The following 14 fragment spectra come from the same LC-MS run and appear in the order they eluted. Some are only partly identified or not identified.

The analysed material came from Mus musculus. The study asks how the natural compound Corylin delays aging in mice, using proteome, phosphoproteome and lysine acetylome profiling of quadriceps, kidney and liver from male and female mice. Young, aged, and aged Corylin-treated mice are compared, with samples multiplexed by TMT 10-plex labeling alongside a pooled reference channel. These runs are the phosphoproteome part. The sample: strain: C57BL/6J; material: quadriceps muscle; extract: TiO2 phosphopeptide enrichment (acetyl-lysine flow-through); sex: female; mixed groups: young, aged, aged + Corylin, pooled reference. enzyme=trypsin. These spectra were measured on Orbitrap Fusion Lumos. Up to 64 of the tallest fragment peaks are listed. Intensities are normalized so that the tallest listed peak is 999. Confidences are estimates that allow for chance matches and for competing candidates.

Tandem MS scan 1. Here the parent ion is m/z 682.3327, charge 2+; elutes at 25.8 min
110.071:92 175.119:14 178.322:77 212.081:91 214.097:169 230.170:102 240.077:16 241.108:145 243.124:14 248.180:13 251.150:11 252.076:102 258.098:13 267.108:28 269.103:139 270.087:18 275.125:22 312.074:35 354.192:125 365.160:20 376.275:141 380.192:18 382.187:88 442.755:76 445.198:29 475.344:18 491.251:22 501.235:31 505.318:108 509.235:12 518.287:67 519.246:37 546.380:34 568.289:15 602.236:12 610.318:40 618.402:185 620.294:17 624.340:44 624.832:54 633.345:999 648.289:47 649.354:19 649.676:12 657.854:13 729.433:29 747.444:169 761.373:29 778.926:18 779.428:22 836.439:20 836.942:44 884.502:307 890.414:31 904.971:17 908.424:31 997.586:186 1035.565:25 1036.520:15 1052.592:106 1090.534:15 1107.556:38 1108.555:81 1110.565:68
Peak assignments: no ion series assigned
Possible identities: no reliable match

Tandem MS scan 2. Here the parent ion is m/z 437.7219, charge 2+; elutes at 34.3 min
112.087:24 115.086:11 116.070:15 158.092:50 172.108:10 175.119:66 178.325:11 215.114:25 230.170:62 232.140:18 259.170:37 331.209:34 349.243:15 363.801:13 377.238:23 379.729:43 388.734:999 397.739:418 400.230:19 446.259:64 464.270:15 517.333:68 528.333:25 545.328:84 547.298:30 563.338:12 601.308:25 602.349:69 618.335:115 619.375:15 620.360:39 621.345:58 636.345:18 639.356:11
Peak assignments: 175.119 -> y1 | 232.140 -> y2 | 331.209 -> y3 | 158.092 -> y1-NH3 | 215.114 -> y2-NH3 | 400.230 -> y4-H2O | 112.087 -> imm R-NH3
Possible identities:
#1 [+42.0106]-SQQASVGR 0.55
#2 none of these 0.45

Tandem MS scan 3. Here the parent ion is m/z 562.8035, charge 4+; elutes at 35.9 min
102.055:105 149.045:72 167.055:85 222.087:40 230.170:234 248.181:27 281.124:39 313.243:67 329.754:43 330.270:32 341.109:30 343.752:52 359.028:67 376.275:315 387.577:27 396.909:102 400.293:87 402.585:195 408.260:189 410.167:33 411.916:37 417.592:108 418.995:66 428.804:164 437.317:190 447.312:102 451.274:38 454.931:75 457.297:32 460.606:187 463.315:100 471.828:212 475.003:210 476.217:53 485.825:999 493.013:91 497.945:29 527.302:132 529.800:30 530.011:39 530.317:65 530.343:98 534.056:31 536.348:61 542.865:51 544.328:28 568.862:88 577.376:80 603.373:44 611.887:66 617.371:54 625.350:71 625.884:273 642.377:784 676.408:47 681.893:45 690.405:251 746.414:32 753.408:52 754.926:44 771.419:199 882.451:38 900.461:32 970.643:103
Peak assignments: no ion series assigned
Possible identities: unknown

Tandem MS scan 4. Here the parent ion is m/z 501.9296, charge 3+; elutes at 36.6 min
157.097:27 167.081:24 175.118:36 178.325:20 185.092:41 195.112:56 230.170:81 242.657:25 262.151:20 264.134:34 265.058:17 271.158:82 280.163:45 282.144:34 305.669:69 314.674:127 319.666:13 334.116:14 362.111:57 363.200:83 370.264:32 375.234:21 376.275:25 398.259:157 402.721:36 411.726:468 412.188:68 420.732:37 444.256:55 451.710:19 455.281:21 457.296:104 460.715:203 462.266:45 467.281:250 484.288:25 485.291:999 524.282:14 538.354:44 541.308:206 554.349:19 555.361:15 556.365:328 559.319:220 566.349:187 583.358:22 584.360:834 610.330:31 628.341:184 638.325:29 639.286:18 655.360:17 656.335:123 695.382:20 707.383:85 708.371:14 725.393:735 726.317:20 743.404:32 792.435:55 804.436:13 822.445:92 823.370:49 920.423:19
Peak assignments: no ion series assigned
Possible identities: unidentified

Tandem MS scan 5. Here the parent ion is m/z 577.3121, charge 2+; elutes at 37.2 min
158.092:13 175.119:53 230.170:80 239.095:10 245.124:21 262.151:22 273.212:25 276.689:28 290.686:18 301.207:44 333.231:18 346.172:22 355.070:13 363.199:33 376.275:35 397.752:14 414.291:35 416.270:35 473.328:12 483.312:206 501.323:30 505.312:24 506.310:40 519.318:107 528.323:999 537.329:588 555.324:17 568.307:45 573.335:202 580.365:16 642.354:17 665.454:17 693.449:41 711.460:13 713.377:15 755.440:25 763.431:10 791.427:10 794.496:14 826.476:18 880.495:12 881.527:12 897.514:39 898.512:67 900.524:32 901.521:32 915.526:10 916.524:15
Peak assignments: 175.119 -> y1 | 262.151 -> y2 | 363.199 -> y3 | 573.335 -> y5 | 301.207 -> b1 | 414.291 -> b2 | 791.427 -> b5 | 158.092 -> y1-NH3 | 245.124 -> y2-NH3 | 346.172 -> y3-NH3 | 555.324 -> y5-H2O | 642.354 -> y6-H3PO4 | 755.440 -> y7-H3PO4 | 483.312 -> b3-H3PO4 | 580.365 -> b4-H3PO4 | 693.449 -> b5-H3PO4 | 794.496 -> b6-H3PO4 | 881.527 -> b7-H3PO4 | 273.212 -> a1 | 763.431 -> a5 | 528.323 -> precursor-H3PO4^2+ | 568.307 -> precursor-H2O^2+ | 230.170 -> whole tag
Possible identities:
#1 [+229.1629]-ALS[+79.9663]PITSR 0.98
Monoisotopic mass: 1152.6107 Da
Bonds covered: 6 of 7
Protein match: E1A-binding protein p400 (Ep400, Q8CHI8)
Organism: Mus musculus

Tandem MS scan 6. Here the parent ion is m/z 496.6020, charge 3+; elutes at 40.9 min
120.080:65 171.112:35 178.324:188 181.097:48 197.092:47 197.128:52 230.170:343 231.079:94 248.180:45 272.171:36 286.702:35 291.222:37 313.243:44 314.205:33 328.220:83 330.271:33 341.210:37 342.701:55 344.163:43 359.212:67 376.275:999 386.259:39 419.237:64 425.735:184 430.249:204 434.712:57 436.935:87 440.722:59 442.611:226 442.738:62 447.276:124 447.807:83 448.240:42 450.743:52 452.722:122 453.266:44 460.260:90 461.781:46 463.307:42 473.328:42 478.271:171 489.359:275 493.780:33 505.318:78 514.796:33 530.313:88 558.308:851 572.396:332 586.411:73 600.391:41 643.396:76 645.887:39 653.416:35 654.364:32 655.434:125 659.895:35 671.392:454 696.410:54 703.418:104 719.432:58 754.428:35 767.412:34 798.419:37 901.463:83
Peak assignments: 376.275 -> y1 | 489.359 -> y2 | 359.212 -> b1 | 430.249 -> b2 | 558.308 -> b3 | 671.392 -> b4 | 572.396 -> y3-H3PO4 | 286.702 -> y3-H3PO4^2+ | 719.432 -> y4-H3PO4 | 654.364 -> b4-NH3 | 754.428 -> b5-CH4SO | 901.463 -> b6-H3PO4 | 530.313 -> a3 | 643.396 -> a4 | 230.170 -> whole tag
Possible identities:
#1 [+229.1629]-EAQLM[+15.9949]T[+79.9663]LK[+229.1629] 0.95
Monoisotopic mass: 1486.7872 Da
Bonds covered: 6 of 7
Protein match: Glycerol-3-phosphate dehydrogenase, mitochondrial (Gpd2, Q64521)
Organism: Mus musculus

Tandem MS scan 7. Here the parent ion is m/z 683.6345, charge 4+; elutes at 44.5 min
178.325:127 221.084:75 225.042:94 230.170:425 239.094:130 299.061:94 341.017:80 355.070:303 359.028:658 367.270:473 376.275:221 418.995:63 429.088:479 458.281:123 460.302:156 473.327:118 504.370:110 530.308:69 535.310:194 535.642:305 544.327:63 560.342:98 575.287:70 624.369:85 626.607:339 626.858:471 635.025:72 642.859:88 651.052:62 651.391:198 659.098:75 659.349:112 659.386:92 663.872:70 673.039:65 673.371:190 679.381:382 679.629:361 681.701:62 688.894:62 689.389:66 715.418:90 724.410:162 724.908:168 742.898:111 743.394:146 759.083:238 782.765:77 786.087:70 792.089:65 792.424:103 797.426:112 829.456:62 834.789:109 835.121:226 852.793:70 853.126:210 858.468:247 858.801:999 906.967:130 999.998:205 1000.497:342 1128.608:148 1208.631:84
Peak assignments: no ion series assigned
Possible identities: none found

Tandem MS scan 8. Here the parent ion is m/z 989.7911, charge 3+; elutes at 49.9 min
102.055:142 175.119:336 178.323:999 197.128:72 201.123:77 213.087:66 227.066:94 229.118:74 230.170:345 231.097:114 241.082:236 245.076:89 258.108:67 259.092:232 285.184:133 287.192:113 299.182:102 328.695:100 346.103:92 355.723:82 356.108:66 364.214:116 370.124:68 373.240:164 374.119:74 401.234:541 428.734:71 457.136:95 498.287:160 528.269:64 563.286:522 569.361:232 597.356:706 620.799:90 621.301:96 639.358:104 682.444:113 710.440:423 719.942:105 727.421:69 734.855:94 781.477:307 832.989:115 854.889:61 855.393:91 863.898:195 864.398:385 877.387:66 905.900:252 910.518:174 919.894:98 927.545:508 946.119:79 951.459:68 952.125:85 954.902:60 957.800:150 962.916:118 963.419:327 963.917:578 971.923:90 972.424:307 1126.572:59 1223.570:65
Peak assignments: no ion series assigned
Possible identities: none found

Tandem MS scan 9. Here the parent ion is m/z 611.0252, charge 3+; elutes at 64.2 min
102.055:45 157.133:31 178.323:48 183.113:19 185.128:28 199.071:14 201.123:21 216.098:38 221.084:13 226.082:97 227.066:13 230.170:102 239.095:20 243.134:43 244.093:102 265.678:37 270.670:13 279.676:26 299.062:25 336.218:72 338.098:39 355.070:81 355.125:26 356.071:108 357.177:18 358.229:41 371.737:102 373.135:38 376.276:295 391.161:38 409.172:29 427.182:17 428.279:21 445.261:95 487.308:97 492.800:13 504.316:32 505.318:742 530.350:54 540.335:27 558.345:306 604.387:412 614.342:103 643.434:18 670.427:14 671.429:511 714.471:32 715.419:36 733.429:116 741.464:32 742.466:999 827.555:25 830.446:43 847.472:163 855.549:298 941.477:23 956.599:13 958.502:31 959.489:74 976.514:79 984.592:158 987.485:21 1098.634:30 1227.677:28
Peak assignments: no ion series assigned
Possible identities: no reliable match

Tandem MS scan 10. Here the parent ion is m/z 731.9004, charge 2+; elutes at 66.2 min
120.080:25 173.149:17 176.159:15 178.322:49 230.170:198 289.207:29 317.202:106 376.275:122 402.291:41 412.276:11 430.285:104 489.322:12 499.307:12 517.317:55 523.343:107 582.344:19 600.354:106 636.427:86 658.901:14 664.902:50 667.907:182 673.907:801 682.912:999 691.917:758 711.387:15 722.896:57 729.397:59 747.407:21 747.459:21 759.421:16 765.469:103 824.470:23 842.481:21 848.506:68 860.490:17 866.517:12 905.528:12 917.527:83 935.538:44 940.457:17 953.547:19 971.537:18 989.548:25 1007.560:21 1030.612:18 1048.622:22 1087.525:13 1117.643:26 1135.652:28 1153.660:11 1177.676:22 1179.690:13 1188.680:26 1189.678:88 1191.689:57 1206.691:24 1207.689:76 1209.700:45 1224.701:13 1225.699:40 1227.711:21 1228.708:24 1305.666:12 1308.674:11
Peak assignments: 376.275 -> y1 | 523.343 -> y2 | 636.427 -> y3 | 765.469 -> y4 | 317.202 -> b1 | 430.285 -> b2 | 517.317 -> b3 | 940.457 -> b6 | 1087.525 -> b7 | 747.459 -> y4-H2O | 848.506 -> y5-H3PO4 | 935.538 -> y6-H3PO4 | 1048.622 -> y7-H3PO4 | 412.276 -> b2-H2O | 499.307 -> b3-H2O | 600.354 -> b4-H3PO4 | 729.397 -> b5-H3PO4 | 842.481 -> b6-H3PO4 | 989.548 -> b7-H3PO4 | 289.207 -> a1 | 402.291 -> a2 | 489.322 -> a3 | 682.912 -> precursor-H3PO4^2+ | 722.896 -> precursor-H2O^2+ | 120.080 -> imm F | 230.170 -> whole tag
Possible identities:
#1 [+229.1629]-SLST[+79.9663]ELFK[+229.1629] 0.45
#2 [+229.1629]-SLST[+79.9663]EIFK[+229.1629] 0.45
These differ only by I and L, which have the same mass.

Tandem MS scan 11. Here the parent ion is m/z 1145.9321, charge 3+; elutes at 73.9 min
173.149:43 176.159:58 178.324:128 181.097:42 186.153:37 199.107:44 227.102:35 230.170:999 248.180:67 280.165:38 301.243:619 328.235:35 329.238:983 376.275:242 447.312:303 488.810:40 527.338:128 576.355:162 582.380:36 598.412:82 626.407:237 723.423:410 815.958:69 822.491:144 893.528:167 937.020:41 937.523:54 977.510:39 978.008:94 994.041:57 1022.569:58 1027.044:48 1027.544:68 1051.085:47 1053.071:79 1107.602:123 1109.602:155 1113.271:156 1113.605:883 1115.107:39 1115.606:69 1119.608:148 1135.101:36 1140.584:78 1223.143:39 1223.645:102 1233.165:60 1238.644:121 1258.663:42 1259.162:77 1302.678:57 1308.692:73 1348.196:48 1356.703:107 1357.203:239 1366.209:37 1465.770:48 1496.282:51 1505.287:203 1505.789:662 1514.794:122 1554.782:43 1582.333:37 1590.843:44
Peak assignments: 376.275 -> y1 | 447.312 -> y2 | 576.355 -> y3 | 723.423 -> y4 | 822.491 -> y5 | 893.528 -> y6 | 1022.569 -> y7 | 1109.602 -> y8 | 1238.644 -> y9 | 1465.770 -> y11 | 329.238 -> b1 | 527.338 -> b3 | 626.407 -> b4 | 488.810 -> b7^2+ | 280.165 -> y3-NH3^2+ | 1356.703 -> y24-H3PO4^2+ | 1505.287 -> y27-H3PO4^2+ | 815.958 -> b15-H3PO4^2+ | 937.020 -> b17-H3PO4^2+ | 994.041 -> b18-H3PO4^2+ | 1115.107 -> b20-H3PO4^2+ | 1223.143 -> b22-H3PO4^2+ | 1258.663 -> b23-H3PO4^2+ | 301.243 -> a1 | 598.412 -> a4 | 1113.271 -> precursor-H3PO4^3+ | 181.097 -> internal PT-H2O | 199.107 -> internal PT | 230.170 -> whole tag | 937.523 -> b17-H3PO4^2+ iso1 | 1115.606 -> b20-H3PO4^2+ iso1 | 1223.645 -> b22-H3PO4^2+ iso1 | 1259.162 -> b23-H3PO4^2+ iso1 | 1357.203 -> y24-H3PO4^2+ iso1 | 1505.789 -> y27-H3PO4^2+ iso1
Possible identities:
#1 [+229.1629]-VPTVPPRPGSSLSGS[+79.9663]IENLESEAVFEAK[+229.1629] 0.45
#2 [+229.1629]-VPTVPPRPGSSLS[+79.9663]GSIENLESEAVFEAK[+229.1629] 0.25
#3 [+229.1629]-VPTVPPRPGSS[+79.9663]LSGSIENLESEAVFEAK[+229.1629] 0.15
#4 [+229.1629]-VPTVPPRPGS[+79.9663]SLSGSIENLESEAVFEAK[+229.1629] 0.10
The fragments leave the site open.
Protein match: Striated muscle-specific serine/threonine-protein kinase (Speg, Q62407)
Organism: Mus musculus

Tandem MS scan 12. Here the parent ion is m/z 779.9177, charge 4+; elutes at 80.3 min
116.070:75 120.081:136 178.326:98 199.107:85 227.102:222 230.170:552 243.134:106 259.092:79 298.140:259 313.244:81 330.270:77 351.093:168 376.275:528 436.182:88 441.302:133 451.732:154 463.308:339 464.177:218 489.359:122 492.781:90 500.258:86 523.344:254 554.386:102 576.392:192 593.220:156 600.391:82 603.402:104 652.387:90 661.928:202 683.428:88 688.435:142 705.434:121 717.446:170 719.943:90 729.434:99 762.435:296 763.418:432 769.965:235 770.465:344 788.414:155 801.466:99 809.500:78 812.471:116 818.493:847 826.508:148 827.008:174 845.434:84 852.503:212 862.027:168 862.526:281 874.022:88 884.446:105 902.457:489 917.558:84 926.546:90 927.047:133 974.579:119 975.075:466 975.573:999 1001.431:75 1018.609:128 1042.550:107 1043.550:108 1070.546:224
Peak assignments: no ion series assigned
Possible identities: unknown

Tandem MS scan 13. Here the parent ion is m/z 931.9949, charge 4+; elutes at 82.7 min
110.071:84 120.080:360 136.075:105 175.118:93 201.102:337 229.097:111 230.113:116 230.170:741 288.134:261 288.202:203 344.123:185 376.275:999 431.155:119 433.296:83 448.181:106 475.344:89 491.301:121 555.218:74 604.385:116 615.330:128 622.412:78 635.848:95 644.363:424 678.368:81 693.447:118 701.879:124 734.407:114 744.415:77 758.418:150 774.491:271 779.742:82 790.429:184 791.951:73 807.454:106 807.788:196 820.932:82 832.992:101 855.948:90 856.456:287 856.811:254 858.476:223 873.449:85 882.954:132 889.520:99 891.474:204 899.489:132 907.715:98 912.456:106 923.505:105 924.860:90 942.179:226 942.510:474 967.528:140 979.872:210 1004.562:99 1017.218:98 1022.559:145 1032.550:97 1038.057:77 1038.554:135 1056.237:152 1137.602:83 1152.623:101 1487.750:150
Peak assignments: no ion series assigned
Possible identities: unassigned

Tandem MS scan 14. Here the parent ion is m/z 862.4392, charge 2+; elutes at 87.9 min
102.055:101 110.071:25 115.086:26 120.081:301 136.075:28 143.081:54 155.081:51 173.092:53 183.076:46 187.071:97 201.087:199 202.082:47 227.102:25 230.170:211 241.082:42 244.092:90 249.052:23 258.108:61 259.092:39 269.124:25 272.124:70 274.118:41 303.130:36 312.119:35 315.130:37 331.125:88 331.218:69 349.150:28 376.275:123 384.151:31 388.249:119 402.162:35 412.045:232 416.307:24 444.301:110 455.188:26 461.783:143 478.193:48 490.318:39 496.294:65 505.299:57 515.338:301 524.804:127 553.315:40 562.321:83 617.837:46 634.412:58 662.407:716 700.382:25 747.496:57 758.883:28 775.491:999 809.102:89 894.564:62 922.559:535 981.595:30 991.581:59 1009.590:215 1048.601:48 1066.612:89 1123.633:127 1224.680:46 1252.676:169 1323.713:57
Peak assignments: no ion series assigned
Possible identities: unknown